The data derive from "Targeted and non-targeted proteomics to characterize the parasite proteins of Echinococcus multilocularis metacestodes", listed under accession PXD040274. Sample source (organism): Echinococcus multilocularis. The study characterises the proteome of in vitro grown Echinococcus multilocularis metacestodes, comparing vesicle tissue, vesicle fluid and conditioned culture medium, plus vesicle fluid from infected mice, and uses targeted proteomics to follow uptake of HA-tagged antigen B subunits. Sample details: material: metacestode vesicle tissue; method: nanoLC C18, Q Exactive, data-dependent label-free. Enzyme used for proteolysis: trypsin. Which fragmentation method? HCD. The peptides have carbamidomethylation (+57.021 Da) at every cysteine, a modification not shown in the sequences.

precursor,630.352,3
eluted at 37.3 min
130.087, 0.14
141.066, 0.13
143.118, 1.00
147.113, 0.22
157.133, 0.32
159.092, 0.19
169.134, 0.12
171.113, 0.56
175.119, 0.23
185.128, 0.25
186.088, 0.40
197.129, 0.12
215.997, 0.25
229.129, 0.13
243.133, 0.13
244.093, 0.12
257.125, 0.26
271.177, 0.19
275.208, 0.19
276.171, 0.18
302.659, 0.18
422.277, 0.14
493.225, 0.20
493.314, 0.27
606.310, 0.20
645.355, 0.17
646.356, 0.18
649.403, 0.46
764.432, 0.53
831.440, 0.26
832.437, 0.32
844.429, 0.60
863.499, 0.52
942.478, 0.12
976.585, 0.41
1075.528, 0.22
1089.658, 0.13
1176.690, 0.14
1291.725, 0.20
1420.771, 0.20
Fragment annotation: 147.113 -> y(1), 275.208 -> y(2), 422.277 -> y(3), 493.314 -> y(4), 649.403 -> y(6), 764.432 -> y(7), 863.499 -> y(8), 976.585 -> y(9), 1089.658 -> y(10), 1176.690 -> y(11), 1291.725 -> y(12), 1420.771 -> y(13), 171.113 -> b(2), 130.087 -> y(1)-NH3, 143.118 -> a(2), 157.133 -> int AL-CO, 185.128 -> int AL, 186.088 -> int AGG, 243.133 -> int LE, 257.125 -> int AGGA, 276.171 -> int FK
Assignment: VAGGALEDSLLVDGVAFKK
Assignment confidence: confident
PTMs: none; Elemental formula: C85H141N21O27; Matched intensity: 63%; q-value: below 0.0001; Protein: T-complex protein 1 subunit eta (EmuJ_000576700, A0A068Y841); Location: 200-218; Taxon: Echinococcus multilocularis; Precursor neutral mass: 1888.034 Da; Residues whose order the peaks leave open: V1-A2, G3-L6, G14-V15